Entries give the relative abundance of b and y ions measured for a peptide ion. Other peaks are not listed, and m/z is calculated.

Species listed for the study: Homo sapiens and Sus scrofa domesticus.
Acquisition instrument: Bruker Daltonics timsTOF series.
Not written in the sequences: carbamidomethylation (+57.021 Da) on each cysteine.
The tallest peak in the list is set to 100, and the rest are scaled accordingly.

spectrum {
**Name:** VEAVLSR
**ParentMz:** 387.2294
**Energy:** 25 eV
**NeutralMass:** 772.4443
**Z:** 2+
# Ion m/z,height (%),label
229.118,60,b2
262.151,31,y2
300.155,41,b3
375.235,42,y3
474.303,53,y4
545.341,100,y5
674.383,68,y6
}

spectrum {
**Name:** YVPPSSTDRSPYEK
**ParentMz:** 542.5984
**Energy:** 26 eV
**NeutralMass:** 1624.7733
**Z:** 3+
# Ion m/z,height (%),label
263.139,97,b2
390.206,86,y6²⁺
585.275,66,y10²⁺
633.802,100,y11²⁺
682.328,89,y12²⁺
894.432,49,y7
1169.543,24,y10
}

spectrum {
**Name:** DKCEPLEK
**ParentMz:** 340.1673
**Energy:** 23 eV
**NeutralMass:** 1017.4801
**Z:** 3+
# Ion m/z,height (%),label
244.129,76,b2
276.155,18,y2
315.631,54,b5²⁺
389.239,75,y3
404.160,98,b3
486.292,100,y4
533.202,54,b4
630.255,55,b5
743.339,61,b6
775.365,40,y6
}

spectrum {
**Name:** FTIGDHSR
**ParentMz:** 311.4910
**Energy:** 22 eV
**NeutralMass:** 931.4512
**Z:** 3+
# Ion m/z,height (%),label
262.151,28,y2
286.133,19,y5²⁺
342.675,24,y6²⁺
393.199,42,y7²⁺
399.210,40,y3
514.237,3,y4
571.258,100,y5
684.342,7,y6
}

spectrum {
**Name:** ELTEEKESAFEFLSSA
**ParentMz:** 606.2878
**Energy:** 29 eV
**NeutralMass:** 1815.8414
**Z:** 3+
# Ion m/z,height (%),label
377.203,56,y4
473.224,55,b4
602.267,40,b5
647.296,100,b11²⁺
720.830,40,b12²⁺
777.372,64,b13²⁺
800.383,76,y7
1164.542,31,b10
1293.584,45,b11
}

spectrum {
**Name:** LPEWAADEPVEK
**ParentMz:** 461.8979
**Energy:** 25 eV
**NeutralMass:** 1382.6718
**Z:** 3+
# Ion m/z,height (%),label
276.155,32,y2
340.187,24,b3
375.224,31,y3
472.277,100,y4
526.266,49,b4
597.303,42,b5
601.319,27,y5
668.340,37,b6
716.346,31,y6
783.367,43,b7
787.383,32,y7
858.420,26,y8
912.410,23,b8
1108.531,6,b10
}

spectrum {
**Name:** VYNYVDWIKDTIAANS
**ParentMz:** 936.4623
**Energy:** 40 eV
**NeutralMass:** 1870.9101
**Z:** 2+
# Ion m/z,height (%),label
291.130,38,y3
362.167,85,y4
377.182,56,b3
475.251,28,y5
540.245,72,b4
576.299,100,y6
639.314,83,b5
691.326,69,y7
754.341,34,b6
819.421,35,y8
932.505,20,y9
940.420,44,b7
1053.504,49,b8
1118.584,38,y10
1233.611,26,y11
1332.679,41,y12
1510.758,20,b12
1581.795,10,b13
}

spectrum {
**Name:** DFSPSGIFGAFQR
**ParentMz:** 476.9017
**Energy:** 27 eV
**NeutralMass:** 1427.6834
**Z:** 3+
# Ion m/z,height (%),label
261.145,100,y4²⁺
263.103,92,b2
303.178,65,y2
350.135,38,b3
363.190,50,y6²⁺
450.246,52,y3
521.283,72,y4
540.285,77,y10²⁺
578.305,92,y5
591.241,34,b6
704.325,73,b7
725.373,90,y6
838.457,29,y7
895.478,48,y8
982.510,63,y9
}

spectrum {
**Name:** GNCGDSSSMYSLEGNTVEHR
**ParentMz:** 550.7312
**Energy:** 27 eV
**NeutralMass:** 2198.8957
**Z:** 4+
# Ion m/z,height (%),label
312.178,64,y2
332.102,23,b3
441.220,17,y3
471.225,69,y8²⁺
504.151,54,b5
527.767,71,y9²⁺
540.289,66,y4
571.283,100,y10²⁺
591.183,53,b6
652.815,46,y11²⁺
678.215,78,b7
718.335,78,y12²⁺
761.851,66,y13²⁺
765.247,56,b8
805.367,43,y14²⁺
812.401,36,y7
941.444,8,y8
}